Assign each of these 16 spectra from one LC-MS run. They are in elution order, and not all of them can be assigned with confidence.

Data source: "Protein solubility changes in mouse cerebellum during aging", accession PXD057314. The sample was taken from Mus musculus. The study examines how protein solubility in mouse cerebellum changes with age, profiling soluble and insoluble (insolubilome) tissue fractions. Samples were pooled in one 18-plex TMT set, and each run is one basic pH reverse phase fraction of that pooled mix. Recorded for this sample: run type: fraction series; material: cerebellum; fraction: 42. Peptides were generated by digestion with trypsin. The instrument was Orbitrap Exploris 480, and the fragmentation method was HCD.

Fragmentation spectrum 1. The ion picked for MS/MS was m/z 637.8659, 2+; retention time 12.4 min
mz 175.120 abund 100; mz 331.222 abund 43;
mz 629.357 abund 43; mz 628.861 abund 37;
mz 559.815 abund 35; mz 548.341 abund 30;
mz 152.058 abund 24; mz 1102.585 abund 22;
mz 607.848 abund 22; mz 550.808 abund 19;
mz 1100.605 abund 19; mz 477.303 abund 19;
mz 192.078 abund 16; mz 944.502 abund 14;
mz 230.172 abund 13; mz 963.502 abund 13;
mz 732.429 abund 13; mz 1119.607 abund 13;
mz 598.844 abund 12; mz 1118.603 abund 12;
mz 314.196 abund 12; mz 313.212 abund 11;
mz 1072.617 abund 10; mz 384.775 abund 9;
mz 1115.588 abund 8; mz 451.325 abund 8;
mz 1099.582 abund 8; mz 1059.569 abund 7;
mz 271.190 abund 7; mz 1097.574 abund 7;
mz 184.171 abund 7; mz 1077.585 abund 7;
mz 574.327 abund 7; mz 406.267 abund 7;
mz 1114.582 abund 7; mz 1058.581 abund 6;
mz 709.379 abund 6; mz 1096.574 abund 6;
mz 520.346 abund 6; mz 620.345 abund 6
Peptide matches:
- (+304.21)-TAAPSPDRR, probability 0.80
- something else, probability 0.20
What each peak is: y1 (175.120) | y2 (331.222) | b1 (406.267) | b2 (477.303) | b3 (548.341) | b5 (732.429) | b7 (944.502) | b8 (1100.605) | b8^2+ (550.808) | y2-18 (313.212) | y2-17 (314.196) | y6-18 (709.379) | a3 (520.346) | a8 (1072.617) | prec-18^2+ (628.861) | prec-17^2+ (629.357)

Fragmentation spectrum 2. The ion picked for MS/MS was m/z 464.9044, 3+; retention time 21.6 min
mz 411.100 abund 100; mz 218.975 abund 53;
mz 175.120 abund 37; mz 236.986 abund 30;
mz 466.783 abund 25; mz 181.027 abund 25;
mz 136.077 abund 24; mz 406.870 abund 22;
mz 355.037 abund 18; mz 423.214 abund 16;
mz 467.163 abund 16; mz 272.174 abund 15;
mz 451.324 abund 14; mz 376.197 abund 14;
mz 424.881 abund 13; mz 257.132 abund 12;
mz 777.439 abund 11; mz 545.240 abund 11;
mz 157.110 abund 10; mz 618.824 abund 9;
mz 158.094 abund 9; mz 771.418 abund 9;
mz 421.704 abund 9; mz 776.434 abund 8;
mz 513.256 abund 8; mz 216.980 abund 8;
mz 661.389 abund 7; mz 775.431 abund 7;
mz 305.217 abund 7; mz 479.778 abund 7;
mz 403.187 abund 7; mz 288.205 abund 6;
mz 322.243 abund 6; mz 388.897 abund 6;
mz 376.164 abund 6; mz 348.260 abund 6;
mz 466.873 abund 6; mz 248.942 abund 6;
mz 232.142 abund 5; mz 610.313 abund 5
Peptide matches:
- (+304.21)-DGSMLHSEGR, probability 0.60
- something else, probability 0.40
What each peak is: y1 (175.120) | y2 (232.142) | y1-18 (157.110) | y1-17 (158.094)

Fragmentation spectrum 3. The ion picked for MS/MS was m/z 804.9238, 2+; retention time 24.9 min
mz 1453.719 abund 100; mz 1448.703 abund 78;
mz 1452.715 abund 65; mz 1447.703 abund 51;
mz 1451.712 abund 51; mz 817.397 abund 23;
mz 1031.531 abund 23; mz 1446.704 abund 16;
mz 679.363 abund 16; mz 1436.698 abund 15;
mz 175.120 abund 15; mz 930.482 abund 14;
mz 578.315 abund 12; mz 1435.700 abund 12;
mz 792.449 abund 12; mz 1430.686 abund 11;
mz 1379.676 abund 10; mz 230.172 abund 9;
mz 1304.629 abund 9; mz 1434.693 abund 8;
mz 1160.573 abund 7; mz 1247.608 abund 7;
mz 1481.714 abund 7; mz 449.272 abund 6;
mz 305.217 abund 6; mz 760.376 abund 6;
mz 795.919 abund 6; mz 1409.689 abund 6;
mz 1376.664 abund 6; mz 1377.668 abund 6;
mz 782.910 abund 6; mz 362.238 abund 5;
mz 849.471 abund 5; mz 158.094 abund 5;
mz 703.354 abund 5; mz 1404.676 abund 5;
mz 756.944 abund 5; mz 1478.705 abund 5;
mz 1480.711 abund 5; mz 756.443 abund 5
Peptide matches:
- (+304.21)-GSETLGGGGGGAAGTR, probability 0.99
Modified residues: a TMTpro tag on the N-terminus
Precursor mass error: +8.8 ppm
Source protein: Sodium- and chloride-dependent GABA transporter 3 (Slc6a11, P31650)
Protein's organism: Mus musculus
What each peak is: y1 (175.120) | y9 (703.354) | y10 (760.376) | y11 (817.397) | y12 (930.482) | y13 (1031.531) | y14 (1160.573) | y15 (1247.608) | b1 (362.238) | b2 (449.272) | b3 (578.315) | b4 (679.363) | b5 (792.449) | b6 (849.471) | y1-17 (158.094) | prec-18^2+ (795.919) | intact tag (305.217)

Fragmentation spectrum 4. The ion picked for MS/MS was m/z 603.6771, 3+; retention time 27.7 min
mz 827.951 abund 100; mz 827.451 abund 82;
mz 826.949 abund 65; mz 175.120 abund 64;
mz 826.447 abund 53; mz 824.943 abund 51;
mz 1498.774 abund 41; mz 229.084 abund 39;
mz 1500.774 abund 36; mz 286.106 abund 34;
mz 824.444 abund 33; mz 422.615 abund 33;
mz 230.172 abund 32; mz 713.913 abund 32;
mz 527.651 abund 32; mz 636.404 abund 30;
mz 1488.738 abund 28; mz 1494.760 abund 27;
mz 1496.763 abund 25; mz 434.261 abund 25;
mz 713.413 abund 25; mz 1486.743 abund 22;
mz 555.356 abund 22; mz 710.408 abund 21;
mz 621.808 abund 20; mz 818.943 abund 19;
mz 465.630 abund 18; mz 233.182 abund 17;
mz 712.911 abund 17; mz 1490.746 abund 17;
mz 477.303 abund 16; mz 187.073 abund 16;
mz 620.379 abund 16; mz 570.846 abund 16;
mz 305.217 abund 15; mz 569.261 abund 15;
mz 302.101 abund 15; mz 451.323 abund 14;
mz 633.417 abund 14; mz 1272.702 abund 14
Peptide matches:
- (+42.01)-ADGEEPEK(+304.21)K(+304.21)R, probability 0.90
Modified residues: acetylation on the N-terminus, a TMTpro tag on K8 and a TMTpro tag on K9
Precursor mass error: +9.4 ppm
Source protein: NEDD8-activating enzyme E1 catalytic subunit (Uba3, Q8C878)
Protein's organism: Mus musculus
What each peak is: y1 (175.120) | y5^2+ (633.417) | b2 (229.084) | b3 (286.106) | intact tag (305.217)

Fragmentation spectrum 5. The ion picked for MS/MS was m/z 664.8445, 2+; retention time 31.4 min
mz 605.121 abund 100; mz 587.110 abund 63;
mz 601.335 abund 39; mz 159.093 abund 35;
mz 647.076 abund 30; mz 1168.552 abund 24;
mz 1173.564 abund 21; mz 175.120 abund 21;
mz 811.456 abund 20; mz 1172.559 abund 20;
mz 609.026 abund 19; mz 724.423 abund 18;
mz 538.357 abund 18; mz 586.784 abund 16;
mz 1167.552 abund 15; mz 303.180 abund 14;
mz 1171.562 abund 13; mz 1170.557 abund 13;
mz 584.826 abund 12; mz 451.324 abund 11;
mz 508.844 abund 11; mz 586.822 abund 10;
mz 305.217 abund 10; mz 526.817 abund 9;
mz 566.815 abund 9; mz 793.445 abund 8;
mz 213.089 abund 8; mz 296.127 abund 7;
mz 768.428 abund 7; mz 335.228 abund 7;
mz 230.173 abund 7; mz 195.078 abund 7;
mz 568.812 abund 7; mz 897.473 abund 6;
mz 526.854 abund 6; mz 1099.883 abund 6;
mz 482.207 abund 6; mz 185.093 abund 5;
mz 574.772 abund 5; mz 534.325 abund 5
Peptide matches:
- (+304.21)-SAAFSEEQR, probability 0.90
Modified residues: a TMTpro tag on the N-terminus
Precursor mass error: +3.9 ppm
Source protein: Peroxisome assembly protein 26 (Pex26, Q8BGI5)
Protein's organism: Mus musculus
What each peak is: y1 (175.120) | y2 (303.180) | b3 (534.325) | b5 (768.428) | b6 (897.473) | intact tag (305.217)

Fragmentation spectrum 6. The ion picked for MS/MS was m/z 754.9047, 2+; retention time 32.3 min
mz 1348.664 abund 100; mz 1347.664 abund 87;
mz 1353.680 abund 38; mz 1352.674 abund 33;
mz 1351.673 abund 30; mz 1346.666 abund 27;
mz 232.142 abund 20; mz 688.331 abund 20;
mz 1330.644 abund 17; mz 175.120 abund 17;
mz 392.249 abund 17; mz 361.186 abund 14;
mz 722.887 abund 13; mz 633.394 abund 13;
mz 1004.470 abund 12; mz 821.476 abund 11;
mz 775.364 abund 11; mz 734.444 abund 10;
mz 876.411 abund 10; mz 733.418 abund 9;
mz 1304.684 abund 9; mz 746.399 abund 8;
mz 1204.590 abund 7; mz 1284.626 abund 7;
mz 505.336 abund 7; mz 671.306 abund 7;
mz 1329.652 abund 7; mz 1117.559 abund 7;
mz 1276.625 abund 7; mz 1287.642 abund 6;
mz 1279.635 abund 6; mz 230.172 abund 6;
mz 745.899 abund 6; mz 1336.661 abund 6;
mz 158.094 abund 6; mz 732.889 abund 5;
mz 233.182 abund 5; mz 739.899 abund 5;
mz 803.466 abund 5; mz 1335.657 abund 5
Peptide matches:
- (+304.21)-SIQTSPTEEGR, probability 0.99
Modified residues: a TMTpro tag on the N-terminus
Precursor mass error: +9.6 ppm
Source protein: Formin-2 (Fmn2, Q9JL04)
Protein's organism: Mus musculus
What each peak is: y1 (175.120) | y2 (232.142) | y3 (361.186) | y6 (688.331) | y7 (775.364) | y8 (876.411) | y9 (1004.470) | y10 (1117.559) | b1 (392.249) | b2 (505.336) | b3 (633.394) | b4 (734.444) | b5 (821.476) | y1-17 (158.094) | y6-17 (671.306) | b5-18 (803.466) | prec-18^2+ (745.899) | prec-18^2+ M+1 (746.399)

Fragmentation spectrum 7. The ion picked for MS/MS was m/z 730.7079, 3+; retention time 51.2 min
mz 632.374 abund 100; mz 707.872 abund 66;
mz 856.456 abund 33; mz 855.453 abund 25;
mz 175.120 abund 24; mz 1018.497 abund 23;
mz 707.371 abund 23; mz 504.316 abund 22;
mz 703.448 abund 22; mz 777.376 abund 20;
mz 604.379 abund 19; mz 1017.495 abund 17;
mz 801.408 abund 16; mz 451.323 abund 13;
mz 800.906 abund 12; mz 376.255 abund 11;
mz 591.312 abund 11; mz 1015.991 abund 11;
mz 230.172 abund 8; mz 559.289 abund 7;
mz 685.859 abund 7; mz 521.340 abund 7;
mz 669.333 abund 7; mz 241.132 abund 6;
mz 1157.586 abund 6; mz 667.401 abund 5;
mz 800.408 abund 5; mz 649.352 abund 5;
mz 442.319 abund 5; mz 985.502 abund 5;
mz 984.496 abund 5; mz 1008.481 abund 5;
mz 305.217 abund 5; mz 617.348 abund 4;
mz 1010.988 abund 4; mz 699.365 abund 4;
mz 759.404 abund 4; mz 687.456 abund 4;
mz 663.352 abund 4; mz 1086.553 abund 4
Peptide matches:
- (+304.21)-GGGDADTRATEPPAWTGAR, probability 0.90
Modified residues: a TMTpro tag on the N-terminus
Precursor mass error: +10.6 ppm
Source protein: Serine/threonine-protein phosphatase PGAM5, mitochondrial (Pgam5, Q8BX10)
Protein's organism: Mus musculus
What each peak is: y1 (175.120) | y8 (855.453) | y9 (984.496) | y13^2+ (707.371) | y15^2+ (800.408) | b4 (591.312) | b6 (777.376) | b14^2+ (800.906) | b8-17 (1017.495) | intact tag (305.217) | b14^2+ M+1 (801.408) | y9 M+1 (985.502)

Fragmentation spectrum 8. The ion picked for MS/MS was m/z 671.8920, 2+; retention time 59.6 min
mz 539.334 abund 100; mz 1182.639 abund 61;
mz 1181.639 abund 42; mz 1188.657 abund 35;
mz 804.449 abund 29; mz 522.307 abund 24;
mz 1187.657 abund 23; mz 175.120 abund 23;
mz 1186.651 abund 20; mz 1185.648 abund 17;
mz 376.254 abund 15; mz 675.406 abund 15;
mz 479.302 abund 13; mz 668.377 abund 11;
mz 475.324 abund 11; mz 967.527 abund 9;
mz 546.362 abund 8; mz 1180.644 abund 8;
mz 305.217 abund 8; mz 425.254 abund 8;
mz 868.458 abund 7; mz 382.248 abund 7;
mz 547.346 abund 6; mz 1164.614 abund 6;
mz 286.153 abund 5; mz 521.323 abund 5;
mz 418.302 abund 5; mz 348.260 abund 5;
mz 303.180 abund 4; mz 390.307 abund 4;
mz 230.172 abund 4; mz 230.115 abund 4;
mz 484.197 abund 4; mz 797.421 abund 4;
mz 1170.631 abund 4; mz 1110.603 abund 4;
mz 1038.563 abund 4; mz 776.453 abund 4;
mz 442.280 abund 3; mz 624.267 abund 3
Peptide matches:
- (+304.21)-AVAEEPPGLR, probability 0.99
Modified residues: a TMTpro tag on the N-terminus
Precursor mass error: +8.7 ppm
Source protein: ATP-binding cassette sub-family F member 1 (Abcf1, Q6P542)
Protein's organism: Mus musculus
What each peak is: y1 (175.120) | y4 (442.280) | y5 (539.334) | y6 (668.377) | y7 (797.421) | y8 (868.458) | y9 (967.527) | b1 (376.254) | b2 (475.324) | b3 (546.362) | b4 (675.406) | b5 (804.449) | y4-17 (425.254) | y5-17 (522.307) | a1 (348.260) | a5 (776.453) | intact tag (305.217)

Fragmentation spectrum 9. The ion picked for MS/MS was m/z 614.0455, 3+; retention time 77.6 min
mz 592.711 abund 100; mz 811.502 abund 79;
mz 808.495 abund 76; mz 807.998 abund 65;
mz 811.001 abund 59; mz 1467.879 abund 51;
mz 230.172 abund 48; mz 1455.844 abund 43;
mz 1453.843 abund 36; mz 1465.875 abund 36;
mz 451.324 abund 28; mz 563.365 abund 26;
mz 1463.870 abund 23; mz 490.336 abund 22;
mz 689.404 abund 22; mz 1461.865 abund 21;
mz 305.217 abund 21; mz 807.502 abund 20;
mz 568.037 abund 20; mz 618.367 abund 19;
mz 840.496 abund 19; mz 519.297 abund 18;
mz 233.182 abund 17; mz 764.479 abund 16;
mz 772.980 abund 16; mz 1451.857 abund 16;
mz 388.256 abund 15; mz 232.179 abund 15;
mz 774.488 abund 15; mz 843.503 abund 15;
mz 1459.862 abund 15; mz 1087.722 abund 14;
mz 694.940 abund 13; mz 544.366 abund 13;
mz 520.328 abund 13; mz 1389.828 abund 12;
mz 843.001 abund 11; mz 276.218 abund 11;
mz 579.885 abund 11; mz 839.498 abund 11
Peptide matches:
- (+304.21)-M(+15.99)MVAGFK(+304.21)K(+304.21), probability 0.85
- something else, probability 0.15
Modified residues: a TMTpro tag on the N-terminus, oxidation on M1, a TMTpro tag on K7 and a TMTpro tag on K8
Precursor mass error: +11.6 ppm
Source protein: Heterogeneous nuclear ribonucleoprotein U (Hnrnpu, Q8VEK3)
Protein's organism: Mus musculus
What each peak is: y1 (451.324) | y4 (1087.722) | y4^2+ (544.366) | y5^2+ (579.885) | y7^2+ (694.940) | b2-64 (519.297) | b3-64 (618.367) | b4-64 (689.404) | prec-64^3+ (592.711) | intact tag (305.217)

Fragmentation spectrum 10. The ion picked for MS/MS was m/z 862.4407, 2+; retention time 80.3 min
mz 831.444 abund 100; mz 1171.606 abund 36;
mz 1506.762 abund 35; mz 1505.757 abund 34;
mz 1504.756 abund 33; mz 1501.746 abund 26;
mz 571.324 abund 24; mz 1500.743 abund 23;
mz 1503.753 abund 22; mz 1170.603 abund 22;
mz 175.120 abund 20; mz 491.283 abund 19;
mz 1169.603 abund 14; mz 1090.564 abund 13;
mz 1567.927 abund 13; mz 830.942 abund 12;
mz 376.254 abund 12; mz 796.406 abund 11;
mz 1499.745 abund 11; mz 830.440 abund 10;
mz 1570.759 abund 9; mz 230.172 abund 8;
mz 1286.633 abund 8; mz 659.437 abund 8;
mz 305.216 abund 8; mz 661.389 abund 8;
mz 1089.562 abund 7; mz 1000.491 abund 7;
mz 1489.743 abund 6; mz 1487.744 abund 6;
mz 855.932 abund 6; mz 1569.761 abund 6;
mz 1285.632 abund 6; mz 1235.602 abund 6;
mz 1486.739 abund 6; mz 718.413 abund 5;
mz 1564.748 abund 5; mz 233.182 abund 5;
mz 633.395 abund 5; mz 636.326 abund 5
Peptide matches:
- (+304.21)-ADGLGGQADLM(+15.99)AER, probability 0.90
Modified residues: a TMTpro tag on the N-terminus and oxidation on M11
Precursor mass error: +7.9 ppm
Source protein: Synaptic vesicle glycoprotein 2B (Sv2b, Q8BG39)
Protein's organism: Mus musculus
What each peak is: y1 (175.120) | b1 (376.254) | b2 (491.283) | b4 (661.389) | b5 (718.413) | b9 (1089.562) | y5-64 (571.324) | y12-64 (1169.603) | a4 (633.395) | prec-64^2+ (830.440) | intact tag (305.216) | prec-64^2+ M+1 (830.942)

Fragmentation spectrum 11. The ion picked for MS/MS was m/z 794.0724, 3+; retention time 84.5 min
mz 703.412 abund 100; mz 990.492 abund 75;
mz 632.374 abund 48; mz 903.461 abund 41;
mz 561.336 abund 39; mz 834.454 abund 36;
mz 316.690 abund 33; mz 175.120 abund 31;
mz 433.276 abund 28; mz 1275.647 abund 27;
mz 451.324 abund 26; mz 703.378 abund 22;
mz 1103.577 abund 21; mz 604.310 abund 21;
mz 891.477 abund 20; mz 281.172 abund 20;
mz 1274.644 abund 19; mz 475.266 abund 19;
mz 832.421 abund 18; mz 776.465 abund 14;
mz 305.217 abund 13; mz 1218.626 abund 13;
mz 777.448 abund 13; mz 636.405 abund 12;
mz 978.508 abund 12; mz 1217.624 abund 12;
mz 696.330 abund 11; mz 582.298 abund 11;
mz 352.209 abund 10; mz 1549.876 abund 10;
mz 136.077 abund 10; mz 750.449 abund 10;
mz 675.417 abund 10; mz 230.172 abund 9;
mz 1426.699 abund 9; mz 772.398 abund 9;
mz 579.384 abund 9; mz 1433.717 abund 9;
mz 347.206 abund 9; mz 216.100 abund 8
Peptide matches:
- (+304.21)-QQAAMGSQGNLSAEVEQATR, probability 0.99
Modified residues: a TMTpro tag on the N-terminus
Precursor mass error: +7.6 ppm
Source protein: V-type proton ATPase subunit G 2 (Atp6v1g2, Q9WTT4)
Protein's organism: Mus musculus
What each peak is: y1 (175.120) | y3 (347.206) | y4 (475.266) | y5 (604.310) | y6 (703.378) | y7 (832.421) | y8 (903.461) | y9 (990.492) | y10 (1103.577) | y11 (1217.624) | y12 (1274.644) | b1 (433.276) | b2 (561.336) | b3 (632.374) | b4 (703.412) | b5 (834.454) | b6 (891.477) | b7 (978.508) | a4 (675.417) | int(SQ) (216.100) | intact tag (305.217) | y11 M+1 (1218.626) | y12 M+1 (1275.647)

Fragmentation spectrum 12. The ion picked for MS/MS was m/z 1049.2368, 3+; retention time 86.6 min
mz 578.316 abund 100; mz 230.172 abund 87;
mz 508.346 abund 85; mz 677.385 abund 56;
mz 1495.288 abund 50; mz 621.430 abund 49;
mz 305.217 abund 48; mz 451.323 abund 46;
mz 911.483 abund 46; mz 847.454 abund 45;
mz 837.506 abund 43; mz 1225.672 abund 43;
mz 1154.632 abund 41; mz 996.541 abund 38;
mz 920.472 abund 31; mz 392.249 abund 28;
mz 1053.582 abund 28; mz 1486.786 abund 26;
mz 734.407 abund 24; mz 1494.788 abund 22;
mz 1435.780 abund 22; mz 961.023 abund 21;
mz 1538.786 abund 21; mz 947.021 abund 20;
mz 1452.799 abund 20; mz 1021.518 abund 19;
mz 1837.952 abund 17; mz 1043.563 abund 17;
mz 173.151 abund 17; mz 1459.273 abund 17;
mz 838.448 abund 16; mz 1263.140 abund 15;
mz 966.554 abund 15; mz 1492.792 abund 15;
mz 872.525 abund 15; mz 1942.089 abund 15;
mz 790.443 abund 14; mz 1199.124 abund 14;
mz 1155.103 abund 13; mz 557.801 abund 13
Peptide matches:
- (+304.21)-SADVGGEEPK(+304.21)DQVATSESELGK(+304.21), probability 0.99
Modified residues: a TMTpro tag on the N-terminus, a TMTpro tag on K10 and a TMTpro tag on K22
Precursor mass error: +8.8 ppm
Source protein: Nuclear autoantigenic sperm protein (Nasp, Q99MD9)
Protein's organism: Mus musculus
What each peak is: y1 (451.323) | y2 (508.346) | y3 (621.430) | y5 (837.506) | y6 (966.554) | y7 (1053.582) | y8 (1154.632) | y9 (1225.672) | y11 (1452.799) | b1 (392.249) | b3 (578.316) | b4 (677.385) | b5 (734.407) | b7 (920.472) | b11^2+ (847.454) | b12^2+ (911.483) | b13^2+ (961.023) | b14^2+ (996.541) | b17^2+ (1155.103) | b19^2+ (1263.140) | y11-17 (1435.780) | b11-18^2+ (838.448) | prec-17^3+ (1043.563) | int(PK(+304.21)DQV) (872.525) | intact tag (305.217)

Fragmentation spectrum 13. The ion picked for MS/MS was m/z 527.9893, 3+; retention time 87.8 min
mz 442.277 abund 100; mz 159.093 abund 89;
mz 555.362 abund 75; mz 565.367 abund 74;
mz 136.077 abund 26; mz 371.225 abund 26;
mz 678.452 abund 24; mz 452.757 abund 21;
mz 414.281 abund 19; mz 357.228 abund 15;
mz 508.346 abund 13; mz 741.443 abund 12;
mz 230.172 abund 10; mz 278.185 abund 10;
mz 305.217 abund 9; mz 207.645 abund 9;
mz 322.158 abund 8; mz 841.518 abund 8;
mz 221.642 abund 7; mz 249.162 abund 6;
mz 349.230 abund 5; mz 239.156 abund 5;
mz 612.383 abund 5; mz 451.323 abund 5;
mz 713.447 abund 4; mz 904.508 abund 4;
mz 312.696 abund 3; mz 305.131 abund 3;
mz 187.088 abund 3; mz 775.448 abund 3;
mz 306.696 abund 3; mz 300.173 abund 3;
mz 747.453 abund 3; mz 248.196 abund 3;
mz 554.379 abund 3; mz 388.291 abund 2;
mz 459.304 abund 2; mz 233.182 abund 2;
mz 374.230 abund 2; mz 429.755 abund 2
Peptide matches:
- (+304.21)-HIWYIGGK(+304.21), probability 0.99
Modified residues: a TMTpro tag on the N-terminus and a TMTpro tag on K8
Precursor mass error: +8.6 ppm
Source protein: Serine/threonine-protein kinase BRSK2 (Brsk2, Q69Z98)
Protein's organism: Mus musculus
What each peak is: y1 (451.323) | y2 (508.346) | y3 (565.367) | y4 (678.452) | y5 (841.518) | b1 (442.277) | b1^2+ (221.642) | b2 (555.362) | b2^2+ (278.185) | b3 (741.443) | b3^2+ (371.225) | b4 (904.508) | b4^2+ (452.757) | a1 (414.281) | a3 (713.447) | int(IW) (300.173) | imm(Y) (136.077) | imm(W) (159.093) | intact tag (305.217)

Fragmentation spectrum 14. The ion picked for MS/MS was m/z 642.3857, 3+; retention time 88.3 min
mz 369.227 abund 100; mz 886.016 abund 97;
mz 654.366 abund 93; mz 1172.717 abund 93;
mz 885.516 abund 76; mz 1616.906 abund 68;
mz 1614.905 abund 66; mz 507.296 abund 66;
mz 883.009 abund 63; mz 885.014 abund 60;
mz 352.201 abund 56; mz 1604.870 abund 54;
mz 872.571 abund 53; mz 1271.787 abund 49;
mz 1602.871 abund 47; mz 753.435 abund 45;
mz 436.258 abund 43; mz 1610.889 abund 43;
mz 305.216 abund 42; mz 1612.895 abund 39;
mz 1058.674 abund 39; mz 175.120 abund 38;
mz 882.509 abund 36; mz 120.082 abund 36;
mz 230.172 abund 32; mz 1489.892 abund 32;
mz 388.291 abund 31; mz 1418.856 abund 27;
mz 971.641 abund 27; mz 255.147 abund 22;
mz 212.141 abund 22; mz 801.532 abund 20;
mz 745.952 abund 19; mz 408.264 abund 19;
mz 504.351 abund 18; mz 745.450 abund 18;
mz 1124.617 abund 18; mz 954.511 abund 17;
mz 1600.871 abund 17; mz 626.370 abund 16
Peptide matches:
- (+304.21)-MAFVNSVAK(+304.21)PPR, probability 0.99
Modified residues: a TMTpro tag on the N-terminus and a TMTpro tag on K9
Precursor mass error: +7.2 ppm
Source protein: Elongin-A (Eloa, Q8CB77)
Protein's organism: Mus musculus
What each peak is: y1 (175.120) | y3 (369.227) | y4 (801.532) | y5 (872.571) | y6 (971.641) | y7 (1058.674) | y8 (1172.717) | y9 (1271.787) | y10 (1418.856) | y11 (1489.892) | y11^2+ (745.450) | b1 (436.258) | b2 (507.296) | b3 (654.366) | b4 (753.435) | b6 (954.511) | b8 (1124.617) | y2-17 (255.147) | y3-17 (352.201) | a1 (408.264) | a3 (626.370) | int(AK(+304.21)) (504.351) | imm(F) (120.082) | intact tag (305.216) | y11^2+ M+1 (745.952)

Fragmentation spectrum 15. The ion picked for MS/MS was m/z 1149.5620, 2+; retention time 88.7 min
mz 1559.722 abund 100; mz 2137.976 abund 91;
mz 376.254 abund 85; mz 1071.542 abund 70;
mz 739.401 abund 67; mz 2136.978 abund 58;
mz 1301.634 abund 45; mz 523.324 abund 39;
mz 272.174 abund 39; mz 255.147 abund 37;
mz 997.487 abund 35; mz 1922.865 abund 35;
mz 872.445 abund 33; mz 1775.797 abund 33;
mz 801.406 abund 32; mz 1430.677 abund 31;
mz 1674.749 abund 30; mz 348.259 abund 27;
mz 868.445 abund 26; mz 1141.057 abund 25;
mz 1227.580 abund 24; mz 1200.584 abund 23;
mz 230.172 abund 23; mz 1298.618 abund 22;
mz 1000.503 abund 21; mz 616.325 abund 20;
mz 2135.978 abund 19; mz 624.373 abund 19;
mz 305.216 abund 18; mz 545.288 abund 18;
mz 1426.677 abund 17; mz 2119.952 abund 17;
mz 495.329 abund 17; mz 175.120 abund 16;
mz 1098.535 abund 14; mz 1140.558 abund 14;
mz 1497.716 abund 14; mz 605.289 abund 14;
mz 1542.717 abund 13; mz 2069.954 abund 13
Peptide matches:
- (+304.21)-AFTDEETEAQAGQASWPR, probability 0.99
Modified residues: a TMTpro tag on the N-terminus
Precursor mass error: +9.1 ppm
Source protein: Dystrophia myotonica WD repeat-containing protein (Dmwd, Q08274)
Protein's organism: Mus musculus
What each peak is: y1 (175.120) | y2 (272.174) | y4 (545.288) | y5 (616.325) | y7 (801.406) | y8 (872.445) | y9 (1000.503) | y10 (1071.542) | y11 (1200.584) | y12 (1301.634) | y13 (1430.677) | y14 (1559.722) | y15 (1674.749) | y16 (1775.797) | y17 (1922.865) | b1 (376.254) | b2 (523.324) | b3 (624.373) | b4 (739.401) | b5 (868.445) | b6 (997.487) | b7 (1098.535) | b8 (1227.580) | b9 (1298.618) | b10 (1426.677) | b11 (1497.716) | y2-17 (255.147) | a1 (348.259) | a2 (495.329) | prec-18^2+ (1140.558) | prec-17^2+ (1141.057) | intact tag (305.216)

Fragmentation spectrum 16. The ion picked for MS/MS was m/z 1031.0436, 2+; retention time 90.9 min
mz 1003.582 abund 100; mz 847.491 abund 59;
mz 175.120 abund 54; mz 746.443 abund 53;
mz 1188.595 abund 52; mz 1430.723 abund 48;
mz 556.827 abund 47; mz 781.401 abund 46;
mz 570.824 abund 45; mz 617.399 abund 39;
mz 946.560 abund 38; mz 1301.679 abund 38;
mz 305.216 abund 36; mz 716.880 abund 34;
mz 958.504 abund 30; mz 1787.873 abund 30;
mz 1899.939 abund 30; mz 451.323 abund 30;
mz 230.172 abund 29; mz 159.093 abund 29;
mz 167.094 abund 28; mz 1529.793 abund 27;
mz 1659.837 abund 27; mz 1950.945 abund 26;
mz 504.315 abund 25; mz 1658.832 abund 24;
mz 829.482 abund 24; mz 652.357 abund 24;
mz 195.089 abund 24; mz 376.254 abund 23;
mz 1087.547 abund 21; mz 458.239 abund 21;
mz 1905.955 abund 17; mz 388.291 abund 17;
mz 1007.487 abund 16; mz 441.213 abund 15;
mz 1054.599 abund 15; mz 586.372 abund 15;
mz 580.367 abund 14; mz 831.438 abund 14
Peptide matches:
- (+304.21)-AQMEENPLEENILAR, probability 0.90
Modified residues: a TMTpro tag on the N-terminus
Precursor mass error: +9.4 ppm
Source protein: Ankyrin repeat and IBR domain-containing protein 1 (Ankib1, Q6ZPS6)
Protein's organism: Mus musculus
What each peak is: y1 (175.120) | y5 (586.372) | y9 (1054.599) | b1 (376.254) | b2 (504.315) | b6 (1007.487) | intact tag (305.216)